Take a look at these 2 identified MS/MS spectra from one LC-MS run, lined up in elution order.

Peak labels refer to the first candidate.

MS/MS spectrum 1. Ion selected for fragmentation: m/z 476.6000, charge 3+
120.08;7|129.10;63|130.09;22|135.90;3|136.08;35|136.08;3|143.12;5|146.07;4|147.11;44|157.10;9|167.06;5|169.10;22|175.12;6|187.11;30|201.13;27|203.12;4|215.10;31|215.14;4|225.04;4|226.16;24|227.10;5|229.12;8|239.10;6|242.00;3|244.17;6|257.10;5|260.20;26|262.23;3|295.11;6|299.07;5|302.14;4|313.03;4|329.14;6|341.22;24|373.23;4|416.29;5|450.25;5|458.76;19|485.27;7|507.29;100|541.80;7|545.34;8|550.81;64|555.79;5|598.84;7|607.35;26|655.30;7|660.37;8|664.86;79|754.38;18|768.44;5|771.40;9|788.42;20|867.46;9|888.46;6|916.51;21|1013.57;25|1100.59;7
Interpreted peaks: y_1 (147.11), y_2 (260.20), y_4 (416.29), y_5 (545.34), y_6 (660.37), y_7 (788.42), y_8 (916.51), y_8 2+ (458.76), y_9 (1013.57), y_9 2+ (507.29), y_10 (1100.59), y_10 2+ (550.81), y_11 2+ (607.35), y_12 2+ (664.86), b_2 (215.10), b_7 (768.44), y_1-H2O (129.10), y_1-NH3 (130.09), y_7-NH3 (771.40), y_8-NH3 2+ (450.25), y_10-H2O 2+ (541.80), y_11-NH3 2+ (598.84), a_2 (187.11), internal GV (157.10), internal IS (201.13), internal PK (226.16), internal DI (229.12)
Best candidate: VDISPKQDEGVLK
Conf.: very strong
Share of listed intensity explained: 75%; Protein's organism: Homo sapiens; Measured neutral mass: 1426.778 Da; Residues whose order the peaks leave open: G10-V11

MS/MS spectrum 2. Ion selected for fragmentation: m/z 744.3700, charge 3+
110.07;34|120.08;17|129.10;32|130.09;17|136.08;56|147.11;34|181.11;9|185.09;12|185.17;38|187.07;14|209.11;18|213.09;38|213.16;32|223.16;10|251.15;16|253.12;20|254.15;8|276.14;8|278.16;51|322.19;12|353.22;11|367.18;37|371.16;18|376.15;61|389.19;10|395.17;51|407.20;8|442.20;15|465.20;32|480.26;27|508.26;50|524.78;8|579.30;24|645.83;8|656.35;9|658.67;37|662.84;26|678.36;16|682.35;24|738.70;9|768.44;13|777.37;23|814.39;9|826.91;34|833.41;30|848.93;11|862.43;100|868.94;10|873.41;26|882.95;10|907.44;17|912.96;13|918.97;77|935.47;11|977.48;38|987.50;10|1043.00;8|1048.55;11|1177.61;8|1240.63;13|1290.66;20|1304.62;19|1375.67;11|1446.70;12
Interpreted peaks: y_9 (1048.55), y_9 2+ (524.78), y_10 (1177.61), y_11 2+ (662.84), y_13 2+ (777.37), y_14 2+ (826.91), y_15 2+ (862.43), y_16 2+ (918.97), y_17 2+ (987.50), y_17 3+ (658.67), y_18 3+ (682.35), b_2 (187.07), b_4 (395.17), b_5 (508.26), b_6 (579.30), b_7 (678.36), b_9 (907.44), precursor-NH3 3+ (738.70), immonium H (110.07), immonium F (120.08)
Best candidate: GEAHLAVNDFELARADFQ(+0.98)KV
Conf.: strong
Share of listed intensity explained: 40%; Protein's organism: Homo sapiens; Measured neutral mass: 2230.088 Da; Residues whose order the peaks leave open: G1-E2, N8-D9, L12-V20

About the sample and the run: Sample from Homo sapiens. Fragmentation method: HCD.